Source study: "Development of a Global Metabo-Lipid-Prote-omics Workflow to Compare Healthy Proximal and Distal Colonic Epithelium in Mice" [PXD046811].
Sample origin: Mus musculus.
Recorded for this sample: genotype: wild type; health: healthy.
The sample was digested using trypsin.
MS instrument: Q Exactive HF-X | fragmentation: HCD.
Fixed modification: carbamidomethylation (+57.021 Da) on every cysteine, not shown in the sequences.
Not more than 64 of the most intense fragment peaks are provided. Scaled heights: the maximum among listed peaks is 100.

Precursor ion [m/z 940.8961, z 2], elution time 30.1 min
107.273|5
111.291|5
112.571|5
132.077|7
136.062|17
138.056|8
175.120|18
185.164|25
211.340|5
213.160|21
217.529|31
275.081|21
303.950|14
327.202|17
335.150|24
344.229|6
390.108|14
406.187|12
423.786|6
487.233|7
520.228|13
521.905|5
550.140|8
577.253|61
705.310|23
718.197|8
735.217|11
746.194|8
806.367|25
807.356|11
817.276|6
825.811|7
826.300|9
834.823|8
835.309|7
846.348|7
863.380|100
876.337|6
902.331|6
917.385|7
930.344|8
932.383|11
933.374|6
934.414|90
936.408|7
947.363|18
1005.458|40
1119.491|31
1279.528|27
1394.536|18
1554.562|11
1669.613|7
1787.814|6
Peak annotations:
175.12	y1
335.15	y2
406.19	y3
520.23	y4
577.25	y5
705.31	y6
806.37	y7
863.38	y8
934.41	y9
1005.46	y10
1119.49	y11
1279.53	y12
1394.54	y13
1554.56	y14
834.82	y15++
213.16	b2
327.20	b3
487.23	b4
876.34	b7
947.36	b8
846.35	y8-NH3
917.39	y9-NH3
825.81	y15-H2O++
826.30	y15-NH3++
930.34	b8-NH3
185.16	a2
932.38	p-NH3++
275.08	int(NC)
390.11	int(NCD)
550.14	int(NCDC)
Best match: IVNCDCNAAGTQGNACR 99%
Calculated mass: 1879.7724 Da | Precursor mass error: +2.8 ppm | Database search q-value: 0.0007 | Taxon: Mus musculus | Measured neutral mass: 1879.778 Da